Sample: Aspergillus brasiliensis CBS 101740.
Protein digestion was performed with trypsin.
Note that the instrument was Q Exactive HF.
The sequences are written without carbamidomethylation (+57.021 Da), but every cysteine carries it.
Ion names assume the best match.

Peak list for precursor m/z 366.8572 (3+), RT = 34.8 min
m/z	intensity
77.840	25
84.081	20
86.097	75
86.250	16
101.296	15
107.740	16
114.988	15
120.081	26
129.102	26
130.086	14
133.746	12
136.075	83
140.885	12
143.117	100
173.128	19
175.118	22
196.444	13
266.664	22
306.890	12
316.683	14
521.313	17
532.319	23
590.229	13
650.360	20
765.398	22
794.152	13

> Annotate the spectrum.
175.118: y1; 521.313: y4; 650.360: y5; 765.398: y6; 316.683: y5-H2O++; 143.117: a2; 84.081: imm K-NH3; 86.097: imm L/I; 120.081: imm F; 136.075: imm Y

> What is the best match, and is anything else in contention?
GIYDEFAKR
Match probability: 95%

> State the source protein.
Succinate-semialdehyde dehydrogenase (ASPBRDRAFT_44171, A0A1L9UHW1), residues 308 to 316.

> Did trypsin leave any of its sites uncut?
1 in total, after K8.

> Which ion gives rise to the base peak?
For m/z 143.117, the assignment is a2: the first 2 residues (GI), charge 1+, minus CO.

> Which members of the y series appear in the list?
y1, y4, y5 and y6.